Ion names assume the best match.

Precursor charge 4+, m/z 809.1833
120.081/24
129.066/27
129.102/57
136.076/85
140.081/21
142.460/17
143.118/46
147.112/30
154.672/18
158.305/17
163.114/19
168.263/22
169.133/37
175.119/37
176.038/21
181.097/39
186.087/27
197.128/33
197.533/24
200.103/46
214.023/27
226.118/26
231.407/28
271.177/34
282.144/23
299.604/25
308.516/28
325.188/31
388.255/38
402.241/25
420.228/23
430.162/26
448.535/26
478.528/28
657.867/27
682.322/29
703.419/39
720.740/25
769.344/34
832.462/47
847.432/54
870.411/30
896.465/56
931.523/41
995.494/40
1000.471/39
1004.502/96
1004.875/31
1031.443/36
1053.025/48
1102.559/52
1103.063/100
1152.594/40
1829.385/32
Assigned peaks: 129.102 = y1-H2O, 147.112 = y1, 200.103 = b2, 388.255 = y4, 703.419 = y7, 832.462 = y8, 896.465 = b17²⁺, 931.523 = y9, 995.494 = b19-H2O²⁺, 1004.502 = b19²⁺, 1053.025 = b20²⁺, 1102.559 = b21²⁺, 1103.063 = b21²⁺ M+1
Top hit: AQMIGVREETLAQHGAVSEPVVVEMAIGALK
How sure: high, 90%
Modifications: none
Mass error: +2.9 ppm
Explained intensity: 36%
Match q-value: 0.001
Protein match: Nicotinamide-nucleotide amidohydrolase PncC (pncC, P0A6G3)
Taxon: Escherichia coli
Residues whose order the peaks leave open: A1-Q2, M3-V17, S18-E19, M25-I27, G28-L30

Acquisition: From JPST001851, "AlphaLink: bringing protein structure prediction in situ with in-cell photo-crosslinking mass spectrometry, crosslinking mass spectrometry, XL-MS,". In terms of species, the sample is from Escherichia coli. Recorded for this sample: run type: fraction series; strain: K12; material: cells; treatment: photo-leucine labelling and in-cell UV crosslinking; dose: 0.75 mM photo-leucine; time: 22 h growth; medium: M9 minimal medium with 0.2% glucose; extract: membrane fraction, crosslinked peptides enriched by SCX and SEC; fraction: SCX18_SEC6. Protease for the digest: trypsin. What were the spectra measured on? Orbitrap Fusion Lumos.